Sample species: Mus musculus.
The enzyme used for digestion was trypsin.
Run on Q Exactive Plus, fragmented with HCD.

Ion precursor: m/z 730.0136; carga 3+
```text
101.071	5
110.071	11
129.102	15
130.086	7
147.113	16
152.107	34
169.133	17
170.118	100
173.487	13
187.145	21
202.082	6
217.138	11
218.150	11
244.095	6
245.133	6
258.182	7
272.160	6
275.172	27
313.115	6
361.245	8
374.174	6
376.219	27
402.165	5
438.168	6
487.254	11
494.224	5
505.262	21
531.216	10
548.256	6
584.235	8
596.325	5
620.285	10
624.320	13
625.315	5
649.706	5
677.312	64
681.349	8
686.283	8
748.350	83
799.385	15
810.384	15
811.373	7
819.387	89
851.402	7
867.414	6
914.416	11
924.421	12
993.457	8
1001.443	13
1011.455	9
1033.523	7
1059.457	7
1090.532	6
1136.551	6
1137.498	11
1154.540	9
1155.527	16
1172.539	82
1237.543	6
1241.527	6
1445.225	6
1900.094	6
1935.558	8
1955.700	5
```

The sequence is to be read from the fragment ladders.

The precursor has m/z 730.0136 and charge 3+, which gives a neutral mass of 2187.019 Da.

y ladder from the C-terminus, baseline water + proton = 19.018:
y1 147.113: +128.095 = K
y2 218.150: +71.037 = A
y3 275.172: +57.022 = G
y4 376.219: +101.047 = T
y5 505.262: +129.043 = E
y6 620.285: +115.023 = D
y7 677.312: +57.027 = G
y8 748.350: +71.038 = A
y9 819.387: +71.037 = A
y ion 1033.523: +214.136 = a gap, perhaps L/I + T
y ion 1090.532: +57.009 = G
Delta (MH+ - last y): 1097.49 = a stretch of undetermined residues

b-ion series, N-terminus onward, starting at 1.007 (a proton):
b2 245.133: +244.126 = a gap, perhaps F + P, or L/I + M
b3 374.174: +129.041 = E
b4 487.254: +113.080 = L/I
b5 624.320: +137.066 = H
b6 681.349: +57.029 = G
b7 810.384: +129.035 = E
b8 867.414: +57.030 = G
b9 924.421: +57.007 = G
b10 1011.455: +87.034 = S
b12 1155.527: +144.072 = a gap, perhaps G + S

Between the cleavages of b 1011.455 and y 1090.532, by the precursor mass: 87.05 = S

Combined: [gap 244.126]ELHGEGGSSG[gap 214.136]AAGDETGAK. These steps give only the mass of each gap. L is written for L/I.

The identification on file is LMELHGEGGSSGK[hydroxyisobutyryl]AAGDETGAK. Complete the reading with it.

LM weighs 244.125, for the gap of 244.126.
K[hydroxyisobutyryl] weighs 214.132, for the gap of 214.136.
Total: 2187.011 Da calculated, 2187.019 Da from the precursor.

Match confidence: strong
Identified fragments: Imm-H = 110.071 | y1-H2O = 129.102 | y1-NH3 = 130.086 | y1 = 147.113 | int. GGS = 202.082 | a2 = 217.138 | y2 = 218.150 | int. GEG = 244.095 | b2 = 245.133 | int. GK[hydroxyisobutyryl] = 272.160 | y3 = 275.172 | b3 = 374.174 | y4 = 376.219 | b4 = 487.254 | y5 = 505.262 | a5 = 596.325 | y6 = 620.285 | b5 = 624.320 | y7 = 677.312 | b6 = 681.349 | y8 = 748.350 | b7 = 810.384 | y9 = 819.387 | y18^2 = 851.402 | b8 = 867.414 | b9 = 924.421 | b10-H2O = 993.457 | b10 = 1011.455 | y10 = 1033.523 | y11 = 1090.532 | b12-H2O = 1137.498 | b12 = 1155.527